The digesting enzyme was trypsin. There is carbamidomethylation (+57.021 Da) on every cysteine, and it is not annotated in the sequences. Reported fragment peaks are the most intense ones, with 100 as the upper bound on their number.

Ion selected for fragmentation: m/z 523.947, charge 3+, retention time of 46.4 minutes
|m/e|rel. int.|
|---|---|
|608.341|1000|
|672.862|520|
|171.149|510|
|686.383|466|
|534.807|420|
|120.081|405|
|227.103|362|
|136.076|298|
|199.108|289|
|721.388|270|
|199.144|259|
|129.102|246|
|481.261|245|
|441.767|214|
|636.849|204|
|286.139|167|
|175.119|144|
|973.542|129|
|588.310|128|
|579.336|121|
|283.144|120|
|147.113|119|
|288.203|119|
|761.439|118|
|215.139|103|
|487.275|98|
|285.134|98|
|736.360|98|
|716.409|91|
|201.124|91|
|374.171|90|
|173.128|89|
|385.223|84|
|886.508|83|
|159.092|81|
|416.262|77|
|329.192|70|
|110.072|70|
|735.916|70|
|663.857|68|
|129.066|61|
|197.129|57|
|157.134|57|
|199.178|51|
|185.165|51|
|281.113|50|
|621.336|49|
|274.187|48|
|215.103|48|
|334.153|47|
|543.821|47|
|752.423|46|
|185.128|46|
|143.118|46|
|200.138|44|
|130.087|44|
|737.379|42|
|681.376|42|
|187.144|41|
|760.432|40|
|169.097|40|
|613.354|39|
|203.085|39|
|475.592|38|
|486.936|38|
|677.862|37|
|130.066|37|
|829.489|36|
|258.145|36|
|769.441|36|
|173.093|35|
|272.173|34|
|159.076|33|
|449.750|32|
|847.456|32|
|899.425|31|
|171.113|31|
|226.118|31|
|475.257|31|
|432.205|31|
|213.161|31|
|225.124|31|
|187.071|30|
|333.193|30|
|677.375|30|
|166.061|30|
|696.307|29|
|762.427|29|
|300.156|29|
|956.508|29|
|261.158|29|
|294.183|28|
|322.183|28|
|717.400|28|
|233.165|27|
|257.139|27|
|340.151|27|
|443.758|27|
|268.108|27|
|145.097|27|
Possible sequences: {"GAPEFWIANVRPGR": "99%"}
Modified residues: none | Elemental formula: C72H108N22O18 | Monoisotopic mass: 1568.8212 Da | Backbone bonds with an ion: 8 of 13 | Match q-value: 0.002 | Precursor neutral mass: 1568.819 Da | Order taken from the database: G1-A2, A8-R11, P12-G13
Interpreted peaks:
Imm-F: 120.081
b2: 129.066
Imm-W: 159.092
y1: 175.119
b3: 226.118
y3: 329.192
PEF internal: 374.171
y7^2: 385.223
y8^2: 441.767
y12^3: 481.261
y9^2: 534.807
y10^2: 608.341
y11-18^2: 663.857
y11^2: 672.862
y6-17: 681.376
y12^2: 721.388
y7-17: 752.423
y7: 769.441
Apparently also in the isolation window: VVVDALSGLKGDLAGR [z=3] - b2 199.144, y4 416.262, y6 588.310, y7 716.409, y8 829.489, y9 886.508, y10 973.542